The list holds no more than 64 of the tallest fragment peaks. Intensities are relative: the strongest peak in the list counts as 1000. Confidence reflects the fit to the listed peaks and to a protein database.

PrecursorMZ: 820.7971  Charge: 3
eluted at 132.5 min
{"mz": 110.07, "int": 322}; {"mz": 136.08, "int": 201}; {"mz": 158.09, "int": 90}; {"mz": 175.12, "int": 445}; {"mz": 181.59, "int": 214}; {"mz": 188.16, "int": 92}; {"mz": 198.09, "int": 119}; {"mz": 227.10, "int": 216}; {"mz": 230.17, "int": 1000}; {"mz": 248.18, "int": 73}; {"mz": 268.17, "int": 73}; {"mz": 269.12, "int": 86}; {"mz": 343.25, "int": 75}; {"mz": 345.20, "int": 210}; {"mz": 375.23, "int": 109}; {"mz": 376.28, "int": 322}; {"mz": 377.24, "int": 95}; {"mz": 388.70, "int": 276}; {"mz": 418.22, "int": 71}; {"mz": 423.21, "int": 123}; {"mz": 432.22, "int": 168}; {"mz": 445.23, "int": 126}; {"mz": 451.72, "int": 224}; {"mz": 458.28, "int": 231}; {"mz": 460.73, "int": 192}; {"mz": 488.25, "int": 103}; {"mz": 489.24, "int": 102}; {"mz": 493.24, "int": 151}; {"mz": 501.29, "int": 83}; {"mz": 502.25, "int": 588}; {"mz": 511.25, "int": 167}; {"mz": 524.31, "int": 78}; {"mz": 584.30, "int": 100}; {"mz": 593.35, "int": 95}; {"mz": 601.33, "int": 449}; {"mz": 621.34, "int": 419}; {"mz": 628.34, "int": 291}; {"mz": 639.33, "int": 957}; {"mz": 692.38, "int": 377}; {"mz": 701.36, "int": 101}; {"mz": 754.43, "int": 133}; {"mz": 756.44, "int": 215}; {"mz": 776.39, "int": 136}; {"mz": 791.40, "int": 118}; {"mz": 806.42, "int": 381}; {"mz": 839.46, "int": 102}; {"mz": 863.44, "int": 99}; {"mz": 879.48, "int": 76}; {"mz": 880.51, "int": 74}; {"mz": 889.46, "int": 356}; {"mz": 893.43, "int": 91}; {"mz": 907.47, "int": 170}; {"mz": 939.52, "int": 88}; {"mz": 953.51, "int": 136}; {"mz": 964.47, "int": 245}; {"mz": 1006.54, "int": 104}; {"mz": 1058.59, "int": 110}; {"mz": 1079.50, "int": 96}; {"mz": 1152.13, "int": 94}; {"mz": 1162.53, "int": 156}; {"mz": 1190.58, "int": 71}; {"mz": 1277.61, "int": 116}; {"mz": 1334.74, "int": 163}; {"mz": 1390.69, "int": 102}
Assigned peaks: 158.09 = y1-NH3+, 175.12 = y1+, 230.17 = tag ion, 345.20 = b1+, 501.29 = b3+, 701.36 = b5+, 839.46 = b16++, 880.51 = y18++, 953.51 = b18++, 1058.59 = y22++, 1334.74 = y14+
Peptide: (+229.16)-DGVAELGVRPGGGPVSVELLGPR (confidence 90%)
Formula: C105[13C]4H183N30[15N]O33 | Theoretical neutral mass: 2459.3699 Da | Error: -0.2 ppm | Share of listed intensity explained: 20% | Species: Sus scrofa | Measured neutral mass: 2459.369 Da
Probable co-eluting peptide: (+229.16)-FFDHSGTLVM(+15.99)DAYEPEISR [z=3] - 375.23 = y3+, 524.31 = b2+, 601.33 = y5+, 639.33 = b3+, 776.39 = b4+, 893.43 = y7+, 964.47 = y8+, 1079.50 = y9+

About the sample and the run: Organism(s): Sus scrofa domesticus. Conditions of this sample: material: lung tissue; tmt mix: control and hydrogen sulfide inhalation lung samples; fraction: fraction 4. Peptides were produced with trypsin as the protease. Acquisition: HCD on Orbitrap Fusion Lumos.